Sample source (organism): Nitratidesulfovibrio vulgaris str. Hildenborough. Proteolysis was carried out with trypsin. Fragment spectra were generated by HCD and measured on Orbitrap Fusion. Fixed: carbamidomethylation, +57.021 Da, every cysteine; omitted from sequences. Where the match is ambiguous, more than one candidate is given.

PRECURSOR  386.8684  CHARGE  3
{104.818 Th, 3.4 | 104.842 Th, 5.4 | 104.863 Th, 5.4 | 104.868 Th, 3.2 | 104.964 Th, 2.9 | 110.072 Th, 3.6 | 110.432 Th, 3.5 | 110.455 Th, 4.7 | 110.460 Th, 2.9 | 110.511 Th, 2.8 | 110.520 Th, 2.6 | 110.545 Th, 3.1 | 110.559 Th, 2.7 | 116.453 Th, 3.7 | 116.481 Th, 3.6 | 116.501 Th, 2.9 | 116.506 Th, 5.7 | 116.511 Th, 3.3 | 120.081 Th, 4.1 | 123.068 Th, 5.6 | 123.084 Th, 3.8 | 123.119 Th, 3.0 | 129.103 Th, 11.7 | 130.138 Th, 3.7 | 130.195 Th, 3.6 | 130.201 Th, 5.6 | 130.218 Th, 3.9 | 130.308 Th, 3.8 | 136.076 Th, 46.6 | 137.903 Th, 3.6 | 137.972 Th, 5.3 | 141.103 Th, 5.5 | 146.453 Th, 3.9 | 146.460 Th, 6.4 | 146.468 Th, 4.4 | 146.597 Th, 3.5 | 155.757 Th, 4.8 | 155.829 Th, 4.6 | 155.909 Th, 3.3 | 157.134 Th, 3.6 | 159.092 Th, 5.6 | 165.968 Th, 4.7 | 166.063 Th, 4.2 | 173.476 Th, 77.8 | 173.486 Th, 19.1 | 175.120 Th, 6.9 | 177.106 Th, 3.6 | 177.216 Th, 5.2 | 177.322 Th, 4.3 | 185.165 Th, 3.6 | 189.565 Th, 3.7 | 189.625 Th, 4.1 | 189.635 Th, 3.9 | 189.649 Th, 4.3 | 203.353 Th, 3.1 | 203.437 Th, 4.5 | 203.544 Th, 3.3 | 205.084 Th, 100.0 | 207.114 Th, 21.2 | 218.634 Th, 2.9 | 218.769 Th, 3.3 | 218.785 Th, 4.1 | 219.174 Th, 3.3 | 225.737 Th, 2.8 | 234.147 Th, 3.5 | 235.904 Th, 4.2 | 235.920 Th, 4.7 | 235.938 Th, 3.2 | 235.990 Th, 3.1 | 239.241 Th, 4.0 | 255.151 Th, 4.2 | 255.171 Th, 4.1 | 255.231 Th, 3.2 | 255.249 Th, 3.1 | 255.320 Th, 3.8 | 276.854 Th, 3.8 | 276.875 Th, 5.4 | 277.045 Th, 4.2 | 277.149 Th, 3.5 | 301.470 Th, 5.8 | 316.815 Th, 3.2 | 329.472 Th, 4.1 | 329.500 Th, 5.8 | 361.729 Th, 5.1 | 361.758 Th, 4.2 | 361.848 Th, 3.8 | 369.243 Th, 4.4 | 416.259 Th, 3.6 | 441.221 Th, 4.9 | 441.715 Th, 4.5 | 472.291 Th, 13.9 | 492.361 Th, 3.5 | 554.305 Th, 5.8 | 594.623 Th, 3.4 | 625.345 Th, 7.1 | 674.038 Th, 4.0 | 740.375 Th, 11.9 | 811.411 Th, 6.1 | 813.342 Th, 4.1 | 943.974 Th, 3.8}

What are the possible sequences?
1. AYLADALHER | 0.99

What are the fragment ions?
110.072: immonium H; 136.076: immonium Y; 175.120: y1; 207.114: a2; 441.221: y3; 554.305: y4; 625.345: y5; 740.375: y6; 811.411: y7

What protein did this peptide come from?
Indolepyruvate oxidoreductase subunit IorA (DVU_1951, Q72AP1), residues 253 to 262.

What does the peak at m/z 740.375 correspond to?
m/z 740.375 is y6: the last 6 residues (DALHER), charge 1+.

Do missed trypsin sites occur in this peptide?
Zero.